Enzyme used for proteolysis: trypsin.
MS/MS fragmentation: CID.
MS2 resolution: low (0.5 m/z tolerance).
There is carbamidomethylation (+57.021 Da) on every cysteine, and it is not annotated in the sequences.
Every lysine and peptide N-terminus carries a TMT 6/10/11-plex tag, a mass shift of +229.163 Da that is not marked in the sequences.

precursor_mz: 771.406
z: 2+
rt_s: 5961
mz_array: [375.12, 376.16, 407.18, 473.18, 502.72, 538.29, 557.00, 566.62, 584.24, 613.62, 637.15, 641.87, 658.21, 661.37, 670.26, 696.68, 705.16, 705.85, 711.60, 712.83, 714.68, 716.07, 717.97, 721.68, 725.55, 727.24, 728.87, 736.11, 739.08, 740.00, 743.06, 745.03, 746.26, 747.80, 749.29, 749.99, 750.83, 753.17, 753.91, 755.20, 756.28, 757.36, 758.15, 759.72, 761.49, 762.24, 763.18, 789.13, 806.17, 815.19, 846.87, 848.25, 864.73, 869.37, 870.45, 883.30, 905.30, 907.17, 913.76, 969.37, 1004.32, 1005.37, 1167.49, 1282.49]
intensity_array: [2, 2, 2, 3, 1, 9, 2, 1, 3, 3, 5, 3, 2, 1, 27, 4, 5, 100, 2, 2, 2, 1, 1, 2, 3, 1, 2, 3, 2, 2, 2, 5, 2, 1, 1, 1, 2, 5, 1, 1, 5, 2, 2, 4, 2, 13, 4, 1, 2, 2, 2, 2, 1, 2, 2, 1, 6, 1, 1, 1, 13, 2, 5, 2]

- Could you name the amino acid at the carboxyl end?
  Leucine or isoleucine, symbol L/I.

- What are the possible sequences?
  1. VDGTGFVVYDGAL (99%)

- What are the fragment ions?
  473.18 -> a3, 538.29 -> y5, 584.24 -> b4-H2O, 637.15 -> y6, 736.11 -> y7, 762.24 -> prec-H2O(2+), 806.17 -> b6, 905.30 -> b7, 1004.32 -> b8, 1005.37 -> b8+i, 1167.49 -> b9